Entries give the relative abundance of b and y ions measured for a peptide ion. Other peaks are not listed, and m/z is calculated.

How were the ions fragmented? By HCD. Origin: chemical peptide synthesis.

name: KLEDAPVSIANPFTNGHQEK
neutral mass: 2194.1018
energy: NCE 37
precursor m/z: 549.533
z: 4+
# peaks
147.113/110 = y1
242.186/20 = b2
276.155/30 = y2
327.676/60 = b6++
353.174/30 = y9+++
356.672/10 = y6++
371.229/90 = b3
404.214/70 = y3
407.196/30 = y7++
420.727/30 = b8++
480.730/50 = y8++
486.256/100 = b4
529.257/430 = y9++
541.273/80 = y4
557.293/1000 = b5
586.278/80 = y10++
598.294/130 = y5
621.797/40 = y11++
654.346/70 = b6
678.339/10 = y12++
712.337/160 = y6
721.855/10 = y13++
742.393/10 = b14++
753.414/150 = b7
813.385/320 = y7
840.446/190 = b8
953.530/20 = b9
960.453/150 = y8
1057.506/330 = y9
1171.549/30 = y10
1242.586/40 = y11

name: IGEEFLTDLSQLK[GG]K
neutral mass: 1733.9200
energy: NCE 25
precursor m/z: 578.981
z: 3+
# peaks
147.113/110 = y1
171.113/140 = b2
300.155/40 = b3
315.700/40 = y4++
359.216/90 = y5++
389.251/140 = y2
415.758/30 = y6++
429.198/60 = b4
473.272/70 = y7++
502.335/240 = y3
523.796/110 = y8++
576.266/170 = b5
580.338/60 = y9++
630.393/230 = y4
653.872/130 = y10++
689.350/110 = b6
717.425/510 = y5
782.914/290 = y12++
811.425/1000 = y13++
830.509/110 = y6
905.425/500 = b8
945.536/120 = y7
1018.509/80 = b9
1046.584/140 = y8

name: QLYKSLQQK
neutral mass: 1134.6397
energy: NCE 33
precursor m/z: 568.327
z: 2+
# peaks
147.113/400 = y1
242.150/270 = b2
275.171/230 = y2
366.224/110 = y6++
403.230/90 = y3
405.213/90 = b3
447.756/140 = y7++
495.274/50 = b8++
504.298/90 = y8++
516.314/160 = y4
603.346/730 = y5
620.340/80 = b5
731.441/470 = y6
733.424/90 = b6
894.504/1000 = y7
989.541/120 = b8
1007.588/120 = y8

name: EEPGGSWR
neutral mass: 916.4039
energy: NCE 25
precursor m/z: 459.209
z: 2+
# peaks
259.092/60 = b2
330.167/1000 = y6++
448.230/10 = y3
505.252/30 = y4
562.273/100 = y5
659.326/320 = y6

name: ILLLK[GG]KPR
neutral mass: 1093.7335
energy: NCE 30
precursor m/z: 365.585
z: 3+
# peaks
175.119/130 = y1
227.175/500 = b2
272.172/470 = y2
321.706/300 = y4++
340.259/30 = b3
378.248/770 = y5++
400.267/520 = y3
412.292/20 = b6++
434.790/890 = y6++
491.332/410 = y7++
642.405/1000 = y4
755.489/770 = y5
868.573/110 = y6